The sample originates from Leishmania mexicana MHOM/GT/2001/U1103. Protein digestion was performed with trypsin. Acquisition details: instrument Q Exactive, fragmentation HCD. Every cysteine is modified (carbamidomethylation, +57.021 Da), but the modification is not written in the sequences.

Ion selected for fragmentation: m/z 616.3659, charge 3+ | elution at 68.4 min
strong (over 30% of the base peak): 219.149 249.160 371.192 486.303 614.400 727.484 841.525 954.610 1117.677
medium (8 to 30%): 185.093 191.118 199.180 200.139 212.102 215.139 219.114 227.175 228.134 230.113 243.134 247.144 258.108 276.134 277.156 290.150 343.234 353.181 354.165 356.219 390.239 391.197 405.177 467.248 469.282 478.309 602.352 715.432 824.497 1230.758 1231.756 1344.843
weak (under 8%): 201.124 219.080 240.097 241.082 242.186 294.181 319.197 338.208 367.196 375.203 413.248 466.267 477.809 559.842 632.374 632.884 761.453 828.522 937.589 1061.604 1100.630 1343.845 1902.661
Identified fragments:
* 199.180 = internal-LL-CO
* 200.139 = internal-LN-CO
* 215.139 = internal-TI
* 219.149 = a2
* 227.175 = internal-LL
* 228.134 = internal-LN
* 230.113 = internal-QE-CO
* 240.097 = internal-QE-H2O
* 242.186 = internal-LK
* 243.134 = internal-EL
* 247.144 = b2
* 249.160 = internal-LY-CO
* 258.108 = internal-QE
* 276.134 = internal-FQ
* 277.156 = internal-LY
* 338.208 = internal-ELL-H2O
* 353.181 = internal-QEL-H2O
* 356.219 = internal-ELL
* 371.192 = internal-QEL
* 375.203 = b3
* 390.239 = internal-LLY
* 391.197 = internal-YLN
* 405.177 = internal-FQE
* 469.282 = y4-NH3
* 477.809 = y8^2+
* 486.303 = y4
* 614.400 = y5
* 727.484 = y6
* 824.497 = y7-NH3
* 841.525 = y7
* 937.589 = y8-NH3
* 954.610 = y8
* 1117.677 = y9
* 1230.758 = y10
* 1231.756 = y10 13C
* 1343.845 = y11
* 1344.843 = y11 13C
Rank 1: VFQELLYLNLKPTIR
Probability: 99%
Runners-up: none in contention
Modified residues: none; Formula: C88H143N21O22; Calculated mass: 1846.0717 Da; Explained intensity: 79%; Backbone bonds with an ion: 10 of 14; Species: Leishmania mexicana; Order not fixed by the main ion series: V1-F2, P12-R15
Looks chimeric with: AFALLLPSVTAK, 2+, precursor 615.87. Ions: b2 219.114, b3 290.150, y3 319.197, y6 602.352, y7 715.432, y8 828.522